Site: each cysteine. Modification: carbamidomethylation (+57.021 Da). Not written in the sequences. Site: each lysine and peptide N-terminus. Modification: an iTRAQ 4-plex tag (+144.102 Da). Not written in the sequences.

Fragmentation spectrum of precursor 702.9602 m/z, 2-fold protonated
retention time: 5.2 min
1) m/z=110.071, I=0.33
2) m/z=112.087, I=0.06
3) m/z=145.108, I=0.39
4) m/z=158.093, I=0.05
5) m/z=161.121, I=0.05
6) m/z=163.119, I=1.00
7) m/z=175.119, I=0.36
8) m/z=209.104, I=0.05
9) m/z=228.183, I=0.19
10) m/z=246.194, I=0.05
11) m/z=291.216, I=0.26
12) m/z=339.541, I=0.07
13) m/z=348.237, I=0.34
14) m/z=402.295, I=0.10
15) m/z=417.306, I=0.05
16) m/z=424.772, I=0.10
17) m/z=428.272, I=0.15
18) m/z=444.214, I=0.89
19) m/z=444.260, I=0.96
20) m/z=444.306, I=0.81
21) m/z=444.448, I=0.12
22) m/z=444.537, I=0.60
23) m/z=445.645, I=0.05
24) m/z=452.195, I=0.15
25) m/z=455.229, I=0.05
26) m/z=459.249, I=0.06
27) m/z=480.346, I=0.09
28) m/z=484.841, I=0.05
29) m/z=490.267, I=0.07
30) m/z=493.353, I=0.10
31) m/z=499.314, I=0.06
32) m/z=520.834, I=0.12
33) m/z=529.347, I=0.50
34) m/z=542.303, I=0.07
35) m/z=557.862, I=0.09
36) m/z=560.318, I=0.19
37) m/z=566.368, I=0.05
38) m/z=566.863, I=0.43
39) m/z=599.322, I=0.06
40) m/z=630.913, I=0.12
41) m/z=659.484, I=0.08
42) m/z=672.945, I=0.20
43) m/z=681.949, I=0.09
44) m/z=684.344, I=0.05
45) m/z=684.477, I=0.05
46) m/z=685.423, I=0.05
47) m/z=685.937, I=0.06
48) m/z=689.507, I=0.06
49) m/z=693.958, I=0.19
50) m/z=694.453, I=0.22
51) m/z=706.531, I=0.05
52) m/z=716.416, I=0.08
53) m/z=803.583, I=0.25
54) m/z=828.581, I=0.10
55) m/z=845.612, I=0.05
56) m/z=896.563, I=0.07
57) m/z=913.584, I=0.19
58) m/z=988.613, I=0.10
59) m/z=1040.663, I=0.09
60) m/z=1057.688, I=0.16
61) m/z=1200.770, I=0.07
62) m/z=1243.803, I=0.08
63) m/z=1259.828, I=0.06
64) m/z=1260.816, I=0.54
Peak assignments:
y1 +K: 291.216
y2 +G: 348.237
y4 +PD: 560.318
y5 +R: 716.416
y6 +K: 988.613
b1 +K: 417.306
b2 +K: 689.507
b3 +R: 845.612
b5 +PD: 1057.688
b5^2: 529.347
b6^2 +G: 557.862
y4-H2O: 542.303
b3-NH3: 828.581
b5-NH3: 1040.663
b5-NH3^2: 520.834
parent-H2O^2: 693.958
parent-NH3^2: 694.453
imm(R-NH3): 112.087
intact tag: 145.108
Rank 1: KKRPDGK (confidence 95%)
Mods: only the fixed ones | Calculated mass: 1403.9060 Da | Mass error: -0.1 ppm | Bonds covered: 5 of 6 | Organism: Homo sapiens

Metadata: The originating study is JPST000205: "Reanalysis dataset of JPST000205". The sample was taken from Homo sapiens. Quantitative proteomics comparing a metastatic clone of the colorectal cancer cell line HCT116 with its non-metastatic parent clone. Samples were iTRAQ 4-plex labelled (metastatic: 116/117. Recorded for this sample: strain: HCT116; material: cells; health: colorectal cancer; itraq mix: metastatic clone (116, 117) vs non-metastatic parent clone (114, 115). Proteolysis: trypsin. For these measurements the instrument was LTQ Orbitrap Velos.